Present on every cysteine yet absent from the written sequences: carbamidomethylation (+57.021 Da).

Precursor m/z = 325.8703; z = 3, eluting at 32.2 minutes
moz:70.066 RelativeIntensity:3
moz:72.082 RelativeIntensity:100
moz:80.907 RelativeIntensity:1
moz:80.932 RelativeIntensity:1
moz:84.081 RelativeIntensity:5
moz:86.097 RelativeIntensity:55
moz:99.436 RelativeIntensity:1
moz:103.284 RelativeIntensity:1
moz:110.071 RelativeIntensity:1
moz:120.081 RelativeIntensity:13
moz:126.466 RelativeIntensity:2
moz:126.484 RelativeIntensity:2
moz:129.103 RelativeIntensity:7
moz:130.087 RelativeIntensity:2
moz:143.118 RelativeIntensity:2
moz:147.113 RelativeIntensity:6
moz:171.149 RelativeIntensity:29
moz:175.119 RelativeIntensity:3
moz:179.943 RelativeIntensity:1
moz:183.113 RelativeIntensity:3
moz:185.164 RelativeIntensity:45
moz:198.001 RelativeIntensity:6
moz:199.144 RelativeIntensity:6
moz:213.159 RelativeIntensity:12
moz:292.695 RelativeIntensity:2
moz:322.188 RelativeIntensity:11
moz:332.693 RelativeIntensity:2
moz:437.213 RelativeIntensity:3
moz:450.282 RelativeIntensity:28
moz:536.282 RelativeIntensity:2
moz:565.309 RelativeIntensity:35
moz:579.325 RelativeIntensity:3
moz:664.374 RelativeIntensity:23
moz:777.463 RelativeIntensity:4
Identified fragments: y1+ 147.113, y3+ 450.282, y4+ 565.309, y5+ 664.374, y5++ 332.693, y6+ 777.463, b2+ 199.144, y1-H2O+ 129.103, y1-NH3+ 130.087, a2+ 171.149, VL-CO internal 185.164, VL internal 213.159, imm(V) 72.082, imm(K-NH3) 84.081, imm(L/I) 86.097, imm(F) 120.081
Putative IDs:
1) VVLVDFRK (prob. 0.99)
Mass error: -2.3 ppm
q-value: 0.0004
From protein: Nudix hydrolase domain-containing protein (SMACR_04911, A0A8S8ZLJ3)
Organism: Sordaria macrospora
Observed mass: 974.589 Da

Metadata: The material is from Sordaria macrospora. Sample conditions: strain: R19027 (wild type); genotype: wild type; genome: PRJNA391581; material: mycelium; time: 7 days; medium: BMM liquid medium; method: trypsin digestion, pH 8. The peptides result from digestion with trypsin.